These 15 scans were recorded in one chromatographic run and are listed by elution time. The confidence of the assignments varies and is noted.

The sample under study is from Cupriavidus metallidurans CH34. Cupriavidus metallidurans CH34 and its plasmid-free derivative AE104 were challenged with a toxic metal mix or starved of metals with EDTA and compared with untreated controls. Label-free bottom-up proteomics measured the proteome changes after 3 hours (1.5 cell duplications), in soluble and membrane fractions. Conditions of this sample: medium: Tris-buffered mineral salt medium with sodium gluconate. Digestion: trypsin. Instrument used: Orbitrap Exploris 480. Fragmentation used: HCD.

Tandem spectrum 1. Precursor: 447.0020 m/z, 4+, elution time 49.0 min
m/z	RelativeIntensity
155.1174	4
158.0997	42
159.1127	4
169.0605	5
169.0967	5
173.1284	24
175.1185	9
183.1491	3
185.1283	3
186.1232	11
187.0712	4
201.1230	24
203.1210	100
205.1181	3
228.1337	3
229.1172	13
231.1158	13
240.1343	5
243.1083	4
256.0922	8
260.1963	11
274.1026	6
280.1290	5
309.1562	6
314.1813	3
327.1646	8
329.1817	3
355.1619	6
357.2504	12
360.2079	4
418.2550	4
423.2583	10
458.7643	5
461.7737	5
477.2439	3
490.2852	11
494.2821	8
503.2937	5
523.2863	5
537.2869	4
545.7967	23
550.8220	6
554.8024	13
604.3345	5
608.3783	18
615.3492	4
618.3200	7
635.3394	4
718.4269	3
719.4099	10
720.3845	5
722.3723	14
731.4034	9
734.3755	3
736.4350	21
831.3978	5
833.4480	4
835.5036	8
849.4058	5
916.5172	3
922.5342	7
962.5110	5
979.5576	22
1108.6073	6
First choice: TVQNLEIAK[+57.0215]IDAERK - 90%
PTMs: carbamidomethylation on K9 | Cleavages seen: 9 of 14 | Neutral mass: 1783.979 Da
Peaks accounted for:
- b2, 201.1230
- a2, 173.1284
- y6, 731.4034
- y8++, 494.2821
- y5, 618.3200
- y9++, 550.8220
- y7++, 458.7643
- y4, 503.2937
- y10++, 615.3492
- b3, 329.1817
- y7, 916.5172

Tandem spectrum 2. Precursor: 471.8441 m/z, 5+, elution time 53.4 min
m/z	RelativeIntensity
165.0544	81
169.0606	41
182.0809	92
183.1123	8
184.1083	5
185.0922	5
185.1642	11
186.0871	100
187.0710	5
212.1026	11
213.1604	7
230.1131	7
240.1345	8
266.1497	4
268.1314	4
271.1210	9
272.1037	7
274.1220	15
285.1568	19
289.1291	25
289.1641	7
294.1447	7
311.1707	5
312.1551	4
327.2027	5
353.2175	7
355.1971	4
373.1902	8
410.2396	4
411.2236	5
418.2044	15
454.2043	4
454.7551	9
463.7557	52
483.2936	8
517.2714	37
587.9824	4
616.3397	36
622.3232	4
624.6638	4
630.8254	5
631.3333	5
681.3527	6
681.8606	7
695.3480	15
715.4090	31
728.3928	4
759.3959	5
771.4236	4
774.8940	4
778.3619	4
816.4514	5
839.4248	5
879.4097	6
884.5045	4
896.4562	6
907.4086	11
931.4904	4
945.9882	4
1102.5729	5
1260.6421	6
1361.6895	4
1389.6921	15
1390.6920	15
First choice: GQVLC[+57.0215]KPGSIKPHTHFTGEVY - 55%
Neutral mass: 2354.184 Da
Peaks accounted for:
- b2, 186.0871
- y1, 182.0809
- b2-NH3, 169.0606
- b3, 285.1568
- int. VLC[+57.0215], 373.1902
- int. PGSIK, 483.2936
- int. PGSI, 355.1971
- b3-NH3, 268.1314

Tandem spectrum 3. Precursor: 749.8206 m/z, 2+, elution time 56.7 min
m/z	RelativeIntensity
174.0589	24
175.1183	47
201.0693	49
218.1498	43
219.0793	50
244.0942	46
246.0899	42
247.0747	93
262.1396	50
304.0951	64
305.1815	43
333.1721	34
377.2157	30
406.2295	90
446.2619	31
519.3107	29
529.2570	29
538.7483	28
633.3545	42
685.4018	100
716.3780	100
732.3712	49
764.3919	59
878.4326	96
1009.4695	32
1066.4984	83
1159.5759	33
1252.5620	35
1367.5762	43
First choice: MN[+0.9840]GEGMNMNLTSAK - 98%
PTMs: deamidation on N2 | Cleavages seen: 12 of 13 | Neutral mass: 1497.627 Da
Peaks accounted for:
- y8, 878.4326
- b2, 247.0747
- y4, 406.2295
- y10, 1066.4984
- b3, 304.0951
- y7, 764.3919
- a2, 219.0793
- int. GEG, 244.0942
- y3, 305.1815
- y2, 218.1498
- y13, 1367.5762
- y6, 633.3545
- int. MN, 246.0899
- y12, 1252.5620
- y9, 1009.4695
- y5, 519.3107

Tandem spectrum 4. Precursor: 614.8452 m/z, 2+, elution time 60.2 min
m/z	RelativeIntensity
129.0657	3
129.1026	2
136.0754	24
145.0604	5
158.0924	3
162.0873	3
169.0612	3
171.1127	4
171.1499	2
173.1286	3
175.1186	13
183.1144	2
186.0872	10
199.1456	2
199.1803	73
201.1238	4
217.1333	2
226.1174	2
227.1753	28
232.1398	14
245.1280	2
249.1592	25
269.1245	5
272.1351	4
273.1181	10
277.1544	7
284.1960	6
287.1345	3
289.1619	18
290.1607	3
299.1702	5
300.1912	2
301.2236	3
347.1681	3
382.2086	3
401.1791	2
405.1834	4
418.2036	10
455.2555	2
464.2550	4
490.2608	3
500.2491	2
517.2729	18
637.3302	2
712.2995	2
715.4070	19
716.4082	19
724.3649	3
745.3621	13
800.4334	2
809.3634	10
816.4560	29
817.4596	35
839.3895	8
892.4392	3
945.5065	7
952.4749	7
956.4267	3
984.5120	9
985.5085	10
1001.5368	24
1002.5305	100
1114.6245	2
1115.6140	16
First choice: ILGQ[+0.9840]TVVVENR - 90%
PTMs: deamidation on Q4 | Cleavages seen: 9 of 10 | Neutral mass: 1227.676 Da
Peaks accounted for:
- a2, 199.1803
- y7, 816.4560
- b2, 227.1753
- y6, 715.4070
- y4, 517.2729
- y2, 289.1619
- y10, 1115.6140
- y1, 175.1186
- y3, 418.2036
- y9-H2O isotope, 985.5085
- y9-H2O, 984.5120
- y8, 945.5065
- b3, 284.1960
- int. TV, 201.1238
- y2-NH3, 272.1351
- int. LG, 171.1127
- y1-NH3, 158.0924
- int. TV-CO, 173.1286
- y3-NH3, 401.1791
- int. VV-CO, 171.1499
- y4-NH3, 500.2491
- int. TV-H2O, 183.1144
- int. TVV, 300.1912
- int. VV, 199.1456

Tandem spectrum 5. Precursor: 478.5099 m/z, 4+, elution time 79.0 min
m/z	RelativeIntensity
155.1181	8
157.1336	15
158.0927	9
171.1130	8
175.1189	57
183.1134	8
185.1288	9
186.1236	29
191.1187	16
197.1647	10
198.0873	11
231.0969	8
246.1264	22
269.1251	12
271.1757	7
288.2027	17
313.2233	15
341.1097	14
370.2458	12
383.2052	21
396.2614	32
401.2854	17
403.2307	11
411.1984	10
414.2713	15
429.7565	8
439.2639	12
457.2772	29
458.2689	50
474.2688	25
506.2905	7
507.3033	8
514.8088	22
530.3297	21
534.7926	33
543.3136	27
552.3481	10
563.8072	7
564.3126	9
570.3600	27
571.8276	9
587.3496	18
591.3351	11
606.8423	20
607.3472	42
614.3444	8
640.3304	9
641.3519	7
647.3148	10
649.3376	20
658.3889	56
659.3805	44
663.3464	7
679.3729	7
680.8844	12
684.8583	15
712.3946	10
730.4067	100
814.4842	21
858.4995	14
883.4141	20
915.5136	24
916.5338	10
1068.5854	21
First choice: KALTEAD[-18.0106]GDLGKAEELLR - 45%; KALTEADGD[-18.0106]LGKAEELLR - 45%
Localization is not certain.
Neutral mass: 1910.010 Da
Peaks accounted for, assuming the first:
- y6, 730.4067
- y1, 175.1189
- y8++, 458.2689
- y5, 659.3805
- b4-H2O, 396.2614
- int. GK, 186.1236
- b5, 543.3136
- y8, 915.5136
- y9++, 514.8088
- y4, 530.3297
- b9, 883.4141
- y12++, 649.3376
- y3, 401.2854
- y2, 288.2027
- b3, 313.2233
- int. AL-CO, 157.1336
- b4, 414.2713
- y13++, 684.8583
- int. AD[-18.0106]GD, 341.1097
- y7, 858.4995
- int. LGKA, 370.2458
- y6-H2O, 712.3946
- y12-H2O++, 640.3304
- y1-NH3, 158.0927
- y10-NH3++ isotope, 564.3126
- int. AL, 185.1288
- y7++, 429.7565
- b2-NH3, 183.1134
- int. LG, 171.1130
- b6, 614.3444
- int. TE, 231.0969
- y10-NH3++, 563.8072
- y2-NH3, 271.1757
- y9-NH3++, 506.2905

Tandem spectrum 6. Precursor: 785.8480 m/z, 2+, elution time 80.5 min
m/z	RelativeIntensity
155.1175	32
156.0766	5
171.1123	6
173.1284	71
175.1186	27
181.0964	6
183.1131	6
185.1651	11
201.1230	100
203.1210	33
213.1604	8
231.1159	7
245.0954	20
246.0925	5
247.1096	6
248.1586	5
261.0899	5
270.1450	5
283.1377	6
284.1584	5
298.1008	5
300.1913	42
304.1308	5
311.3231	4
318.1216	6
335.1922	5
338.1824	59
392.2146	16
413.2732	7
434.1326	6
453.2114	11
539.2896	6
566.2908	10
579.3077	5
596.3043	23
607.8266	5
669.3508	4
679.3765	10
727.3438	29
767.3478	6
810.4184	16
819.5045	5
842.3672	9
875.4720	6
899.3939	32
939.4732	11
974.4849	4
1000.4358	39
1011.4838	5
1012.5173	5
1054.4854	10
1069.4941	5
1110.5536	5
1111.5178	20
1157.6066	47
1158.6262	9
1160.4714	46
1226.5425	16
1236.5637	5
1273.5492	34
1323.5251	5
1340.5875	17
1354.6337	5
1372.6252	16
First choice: VMNN[+0.9840]GDEMLIDYR - 90%
PTMs: deamidation on N4 | Cleavages seen: 11 of 12 | Neutral mass: 1569.681 Da
Peaks accounted for:
- y2, 338.1824
- a2, 203.1210
- y1, 175.1186
- y9, 1111.5178
- y11, 1340.5875
- y6, 810.4184
- y10, 1226.5425
- y3, 453.2114
- y7, 939.4732
- y5, 679.3765
- y8, 1054.4854
- y4, 566.2908
- b2, 231.1159

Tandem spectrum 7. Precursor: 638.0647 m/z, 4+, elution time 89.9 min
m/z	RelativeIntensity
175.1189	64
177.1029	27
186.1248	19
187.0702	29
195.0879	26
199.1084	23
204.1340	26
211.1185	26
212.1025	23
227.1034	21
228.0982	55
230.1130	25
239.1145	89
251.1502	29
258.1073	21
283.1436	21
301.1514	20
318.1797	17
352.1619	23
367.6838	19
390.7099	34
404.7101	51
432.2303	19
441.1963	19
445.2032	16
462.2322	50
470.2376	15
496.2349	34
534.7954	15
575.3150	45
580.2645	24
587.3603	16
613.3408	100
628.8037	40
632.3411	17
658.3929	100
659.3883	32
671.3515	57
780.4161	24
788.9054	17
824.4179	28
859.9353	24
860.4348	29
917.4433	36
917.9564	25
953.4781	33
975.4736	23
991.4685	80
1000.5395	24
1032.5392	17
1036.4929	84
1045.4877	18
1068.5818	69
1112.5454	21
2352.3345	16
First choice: GLSSAASAAN[+0.9840]AAIDHVHDWVLGSNGK - 90%
PTMs: deamidation on N10 | Cleavages seen: 10 of 25 | Neutral mass: 2548.230 Da
Peaks accounted for:
- y5, 462.2322
- y6, 575.3150
- y17++, 917.4433
- y16++ isotope, 860.4348
- y15++, 824.4179
- y2, 204.1340
- y16++, 859.9353
- y9, 975.4736
- y10, 1112.5454
- y3-NH3, 301.1514
- y2-H2O, 186.1248
- y3, 318.1797
- y14++, 788.9054
- y5-NH3, 445.2032

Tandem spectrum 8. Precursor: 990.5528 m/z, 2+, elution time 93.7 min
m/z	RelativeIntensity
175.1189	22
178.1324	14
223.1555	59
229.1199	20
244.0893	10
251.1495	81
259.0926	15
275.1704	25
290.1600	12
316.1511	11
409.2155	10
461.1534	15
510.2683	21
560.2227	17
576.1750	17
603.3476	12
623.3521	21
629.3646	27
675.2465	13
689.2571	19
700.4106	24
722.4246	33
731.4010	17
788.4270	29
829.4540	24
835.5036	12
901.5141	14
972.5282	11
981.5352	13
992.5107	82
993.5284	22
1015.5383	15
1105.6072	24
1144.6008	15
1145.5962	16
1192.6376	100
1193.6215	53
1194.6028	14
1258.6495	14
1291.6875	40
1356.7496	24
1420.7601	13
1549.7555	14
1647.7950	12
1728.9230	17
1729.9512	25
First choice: HLGTTIVIENLGGAGGTIGAK isolated at M+1 - 99%
PTMs: none | Cleavages seen: 12 of 20 | Neutral mass: 1979.091 Da (M+1 peak)
Peaks accounted for:
- b2, 251.1495
- a2, 223.1555
- b7, 722.4246
- y10, 788.4270
- y3, 275.1704
- y15, 1356.7496
- b5, 510.2683
- b6, 623.3521
- y9, 731.4010
- y19, 1728.9230
- y13 isotope, 1145.5962
- y13, 1144.6008
- y12, 1015.5383
- y11, 901.5141
- prec-NH3++, 981.5352
- y7, 603.3476
- b8, 835.5036
- b3-H2O, 290.1600
- b4, 409.2155

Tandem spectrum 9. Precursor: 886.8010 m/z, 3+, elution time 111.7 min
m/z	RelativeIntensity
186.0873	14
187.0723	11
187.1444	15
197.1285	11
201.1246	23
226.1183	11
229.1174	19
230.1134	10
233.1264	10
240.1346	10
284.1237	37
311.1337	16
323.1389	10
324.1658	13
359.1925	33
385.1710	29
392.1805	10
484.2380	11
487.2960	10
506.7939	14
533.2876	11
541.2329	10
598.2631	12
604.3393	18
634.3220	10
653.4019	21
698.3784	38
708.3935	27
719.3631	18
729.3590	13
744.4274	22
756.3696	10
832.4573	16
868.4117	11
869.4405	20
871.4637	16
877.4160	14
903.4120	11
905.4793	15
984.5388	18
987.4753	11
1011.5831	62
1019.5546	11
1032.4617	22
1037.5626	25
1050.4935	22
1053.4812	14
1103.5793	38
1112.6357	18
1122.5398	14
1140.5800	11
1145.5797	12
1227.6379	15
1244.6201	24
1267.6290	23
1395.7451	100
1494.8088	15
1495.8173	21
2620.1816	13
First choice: TGGQGASGISSFIVPADTPGISLGKPDK isolated at M+1 - 90%
PTMs: none | Cleavages seen: 11 of 27 | Neutral mass: 2657.381 Da (M+1 peak)
Peaks accounted for:
- y14, 1395.7451
- y10, 1011.5831
- y14++, 698.3784
- int. PAD, 284.1237
- y3, 359.1925
- int. PADT, 385.1710
- b14-H2O, 1244.6201
- y7, 744.4274
- b12-H2O, 1032.4617
- b12, 1050.4935
- y15 isotope, 1495.8173
- y11, 1112.6357
- y12, 1227.6379
- y15, 1494.8088
- b9, 729.3590
- b13-H2O, 1145.5797
- b8-H2O, 598.2631
- b11, 903.4120
- b7-H2O, 541.2329
- y4, 487.2960

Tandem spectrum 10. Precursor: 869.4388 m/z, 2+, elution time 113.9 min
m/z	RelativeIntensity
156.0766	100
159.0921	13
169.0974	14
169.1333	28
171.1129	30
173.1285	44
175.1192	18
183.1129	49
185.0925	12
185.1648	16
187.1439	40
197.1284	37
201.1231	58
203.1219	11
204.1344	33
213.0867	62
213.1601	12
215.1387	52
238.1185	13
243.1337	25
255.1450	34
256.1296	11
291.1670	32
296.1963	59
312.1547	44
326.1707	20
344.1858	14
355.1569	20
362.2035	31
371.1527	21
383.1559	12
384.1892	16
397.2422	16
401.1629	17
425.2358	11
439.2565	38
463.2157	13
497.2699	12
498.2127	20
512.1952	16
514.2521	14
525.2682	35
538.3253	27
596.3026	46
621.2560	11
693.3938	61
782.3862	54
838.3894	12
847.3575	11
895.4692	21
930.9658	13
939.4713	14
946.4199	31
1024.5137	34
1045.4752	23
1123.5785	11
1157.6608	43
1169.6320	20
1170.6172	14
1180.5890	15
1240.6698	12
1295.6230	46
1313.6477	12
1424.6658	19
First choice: VPDIGDYDAVPVIEVH - 99%
PTMs: none | Cleavages seen: 9 of 15 | Neutral mass: 1736.863 Da
Peaks accounted for:
- y1, 156.0766
- y6, 693.3938
- int. VPV, 296.1963
- y12-H2O, 1295.6230
- b3, 312.1547
- int. PVIE, 439.2565
- b2, 197.1284
- y2, 255.1450
- b9, 946.4199
- a2, 169.1333
- int. PVIEV, 538.3253
- b10, 1045.4752
- int. PDI, 326.1707
- y3, 384.1892
- a4, 397.2422
- y12, 1313.6477
- y4, 497.2699
- b4, 425.2358
- y10-H2O, 1123.5785

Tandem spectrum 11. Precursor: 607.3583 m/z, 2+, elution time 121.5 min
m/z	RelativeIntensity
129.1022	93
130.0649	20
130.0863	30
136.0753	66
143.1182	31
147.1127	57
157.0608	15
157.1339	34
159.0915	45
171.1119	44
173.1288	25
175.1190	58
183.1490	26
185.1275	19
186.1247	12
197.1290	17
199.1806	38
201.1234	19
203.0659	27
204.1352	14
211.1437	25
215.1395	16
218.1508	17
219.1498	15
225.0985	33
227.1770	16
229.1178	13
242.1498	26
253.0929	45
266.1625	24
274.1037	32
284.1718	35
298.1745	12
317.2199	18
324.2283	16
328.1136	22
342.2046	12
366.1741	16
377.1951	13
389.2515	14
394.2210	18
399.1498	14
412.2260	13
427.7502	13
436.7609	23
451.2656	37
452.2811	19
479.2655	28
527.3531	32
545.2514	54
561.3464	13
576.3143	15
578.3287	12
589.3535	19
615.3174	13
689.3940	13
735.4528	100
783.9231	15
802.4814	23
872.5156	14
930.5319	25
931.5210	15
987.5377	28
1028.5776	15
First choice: ILDHPLIQHK - 99%
PTMs: none | Cleavages seen: 8 of 9 | Neutral mass: 1212.702 Da
Peaks accounted for:
- y6, 735.4528
- y1-H2O, 129.1022
- y1, 147.1127
- a2, 199.1806
- a4, 451.2656
- y2, 284.1718
- y1-NH3, 130.0863
- y8, 987.5377
- b4, 479.2655
- b8, 930.5319
- y2-H2O, 266.1625
- y7++, 436.7609
- b7, 802.4814
- y3-H2O, 394.2210
- int. PLI, 324.2283
- b2, 227.1770
- b5, 576.3143
- y7, 872.5156
- b6, 689.3940
- y3, 412.2260
- b3, 342.2046

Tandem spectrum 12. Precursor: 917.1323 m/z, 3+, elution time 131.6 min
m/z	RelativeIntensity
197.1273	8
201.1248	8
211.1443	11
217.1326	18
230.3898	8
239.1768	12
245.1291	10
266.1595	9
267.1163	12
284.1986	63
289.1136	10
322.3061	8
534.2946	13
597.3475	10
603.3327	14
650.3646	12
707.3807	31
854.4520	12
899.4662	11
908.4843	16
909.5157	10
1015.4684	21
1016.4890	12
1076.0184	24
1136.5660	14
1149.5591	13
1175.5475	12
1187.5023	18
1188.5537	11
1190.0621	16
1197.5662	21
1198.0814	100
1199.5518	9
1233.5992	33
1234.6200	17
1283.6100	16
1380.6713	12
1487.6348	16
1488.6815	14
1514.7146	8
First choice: unassigned
Neutral mass: 2748.375 Da

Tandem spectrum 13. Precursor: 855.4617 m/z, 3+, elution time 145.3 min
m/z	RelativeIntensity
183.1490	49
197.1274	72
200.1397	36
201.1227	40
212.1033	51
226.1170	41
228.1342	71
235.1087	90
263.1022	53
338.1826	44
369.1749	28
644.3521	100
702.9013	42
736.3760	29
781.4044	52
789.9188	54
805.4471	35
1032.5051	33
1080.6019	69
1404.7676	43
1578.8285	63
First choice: DFTPVVNLVSSPNILSVHPGFPAR isolated at M+1 - 90%
PTMs: none | Cleavages seen: 6 of 23 | Neutral mass: 2563.363 Da (M+1 peak)
Peaks accounted for:
- y6, 644.3521
- a2, 235.1087
- int. PV, 197.1274
- int. NL, 228.1342
- y10, 1080.6019
- y15, 1578.8285
- y15++, 789.9188
- b2, 263.1022
- y7, 781.4044
- int. PN, 212.1033
- y13, 1404.7676
- y13++, 702.9013
- int. LS, 201.1227
- int. NL-CO, 200.1397

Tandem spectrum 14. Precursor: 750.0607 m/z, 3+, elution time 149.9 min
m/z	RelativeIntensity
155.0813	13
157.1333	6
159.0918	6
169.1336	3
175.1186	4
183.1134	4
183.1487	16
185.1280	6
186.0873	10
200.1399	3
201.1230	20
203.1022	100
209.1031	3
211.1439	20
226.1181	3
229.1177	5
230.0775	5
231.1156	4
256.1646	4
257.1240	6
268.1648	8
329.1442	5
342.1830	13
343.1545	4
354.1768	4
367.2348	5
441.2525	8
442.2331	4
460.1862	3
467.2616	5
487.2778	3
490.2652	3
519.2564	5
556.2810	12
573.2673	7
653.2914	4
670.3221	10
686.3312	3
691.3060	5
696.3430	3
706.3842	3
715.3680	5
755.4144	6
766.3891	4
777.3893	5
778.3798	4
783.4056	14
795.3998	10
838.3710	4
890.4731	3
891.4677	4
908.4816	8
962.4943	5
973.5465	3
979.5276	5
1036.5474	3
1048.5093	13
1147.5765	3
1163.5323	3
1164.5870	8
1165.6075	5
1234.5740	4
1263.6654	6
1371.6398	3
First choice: GAGPALNDVLAGQVPIMVDNLPS - 99%
PTMs: none | Cleavages seen: 10 of 22 | Neutral mass: 2247.160 Da
Peaks accounted for:
- y2, 203.1022
- int. PIM, 342.1830
- int. PIMVD, 556.2810
- b3, 186.0873
- int. PIMVDN, 670.3221
- b9, 795.3998
- b10, 908.4816
- b13, 1164.5870
- int. VPIM, 441.2525
- b14, 1263.6654
- int. AGQ, 257.1240
- int. NDV, 329.1442
- b11, 979.5276
- b6, 467.2616
- b9-H2O, 777.3893
- b11-NH3, 962.4943
- b5, 354.1768
- int. LNDV, 442.2331
- b9-NH3, 778.3798
- b10-NH3, 891.4677
- b10-H2O, 890.4731
- int. AGP, 226.1181
- int. MVDN, 460.1862
- b13-NH3, 1147.5765
- b12, 1036.5474

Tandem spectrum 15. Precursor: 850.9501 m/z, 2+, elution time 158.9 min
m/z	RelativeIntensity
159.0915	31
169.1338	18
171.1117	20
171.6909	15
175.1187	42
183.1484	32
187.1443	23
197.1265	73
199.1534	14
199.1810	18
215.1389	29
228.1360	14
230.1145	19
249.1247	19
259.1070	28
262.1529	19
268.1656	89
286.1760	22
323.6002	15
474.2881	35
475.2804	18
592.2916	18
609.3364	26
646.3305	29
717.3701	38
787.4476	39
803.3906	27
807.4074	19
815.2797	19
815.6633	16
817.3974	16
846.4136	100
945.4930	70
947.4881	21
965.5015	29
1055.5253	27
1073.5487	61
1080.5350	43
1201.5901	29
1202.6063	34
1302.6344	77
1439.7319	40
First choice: LTALTQQVEAGDIWR - 99%
PTMs: none | Cleavages seen: 11 of 14 | Neutral mass: 1699.886 Da
Peaks accounted for:
- y7, 846.4136
- b3-H2O, 268.1656
- y11, 1302.6344
- b2-H2O, 197.1265
- y8, 945.4930
- y9, 1073.5487
- y1, 175.1187
- y6, 717.3701
- y3, 474.2881
- Imm-W, 159.0915
- y10, 1201.5901
- b2, 215.1389
- y5, 646.3305
- y9-H2O, 1055.5253
- a2, 187.1443
- b3, 286.1760
- int. TQ, 230.1145
- y10-H2O++, 592.2916
- int. QV, 228.1360